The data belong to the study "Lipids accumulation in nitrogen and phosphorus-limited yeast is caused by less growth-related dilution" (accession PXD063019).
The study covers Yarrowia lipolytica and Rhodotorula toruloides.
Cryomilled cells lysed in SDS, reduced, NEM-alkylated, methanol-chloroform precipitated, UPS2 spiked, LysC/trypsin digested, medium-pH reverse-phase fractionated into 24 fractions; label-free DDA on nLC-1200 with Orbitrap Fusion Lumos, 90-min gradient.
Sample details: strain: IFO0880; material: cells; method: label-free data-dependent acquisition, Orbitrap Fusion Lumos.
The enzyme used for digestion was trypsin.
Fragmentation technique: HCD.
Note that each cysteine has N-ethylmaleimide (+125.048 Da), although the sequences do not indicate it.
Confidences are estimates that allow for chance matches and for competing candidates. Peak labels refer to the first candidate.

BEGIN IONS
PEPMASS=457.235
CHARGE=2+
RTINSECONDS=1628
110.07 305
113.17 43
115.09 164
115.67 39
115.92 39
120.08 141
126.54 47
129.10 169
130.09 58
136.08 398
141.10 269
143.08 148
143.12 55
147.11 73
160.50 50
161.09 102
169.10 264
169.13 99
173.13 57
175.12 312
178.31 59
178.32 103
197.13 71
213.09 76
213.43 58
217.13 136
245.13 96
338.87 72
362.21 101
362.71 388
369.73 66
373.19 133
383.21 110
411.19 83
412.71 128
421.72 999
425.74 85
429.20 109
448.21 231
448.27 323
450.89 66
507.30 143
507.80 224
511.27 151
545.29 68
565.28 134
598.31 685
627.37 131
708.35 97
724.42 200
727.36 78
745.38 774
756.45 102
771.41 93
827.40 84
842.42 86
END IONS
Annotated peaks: 175.12 y1 +R, 383.21 y3 +AH, 511.27 y4 +Q, 598.31 y5 +S, 745.38 y6 +F, 373.19 y6²⁺, 842.42 y7 +P, 421.72 y7²⁺, 169.10 b2 +AP, 727.36 y6-H2O, 412.71 y7-H2O²⁺, 141.10 a2, 217.13 internal PF-CO, 245.13 internal PF, 110.07 imm(H), 120.08 imm(F)
Likeliest peptide: APFSQAHR - almost certain, 99%
PTMs: none
Chemical formula: C40H60N14O11
Cleavages seen: 6 of 7
Order not fixed by the main ion series: A6-H7